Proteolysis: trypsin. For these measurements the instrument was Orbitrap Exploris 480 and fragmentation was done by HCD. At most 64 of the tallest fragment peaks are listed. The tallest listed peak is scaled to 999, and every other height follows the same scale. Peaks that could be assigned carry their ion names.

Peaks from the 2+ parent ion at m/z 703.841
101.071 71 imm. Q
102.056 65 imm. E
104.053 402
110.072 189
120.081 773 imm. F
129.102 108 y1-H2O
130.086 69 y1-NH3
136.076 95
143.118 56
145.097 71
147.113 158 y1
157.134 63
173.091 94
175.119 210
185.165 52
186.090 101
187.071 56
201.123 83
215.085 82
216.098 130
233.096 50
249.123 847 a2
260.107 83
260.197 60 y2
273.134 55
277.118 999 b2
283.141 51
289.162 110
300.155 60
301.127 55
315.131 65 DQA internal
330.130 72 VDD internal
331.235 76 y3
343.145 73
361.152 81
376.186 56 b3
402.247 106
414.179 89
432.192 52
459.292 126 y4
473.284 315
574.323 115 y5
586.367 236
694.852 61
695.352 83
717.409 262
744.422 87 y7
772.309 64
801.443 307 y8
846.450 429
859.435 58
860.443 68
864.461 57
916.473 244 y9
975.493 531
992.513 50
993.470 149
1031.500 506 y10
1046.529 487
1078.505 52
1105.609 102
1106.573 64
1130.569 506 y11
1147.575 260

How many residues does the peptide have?
Residue count: 13.

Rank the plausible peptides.
FEVDDGGLDQALK
Chance of being right: 99%
Likely co-fragmented peptide: AGMTAEEMIALNR [z=2] - y1 175.119, b3 260.107, y2 289.162, b4 361.152, y3 402.247, b5 432.192, y4 473.284, y5 586.367, y6 717.409, y7 846.450, y8 975.493, y9 1046.529, y10 1147.575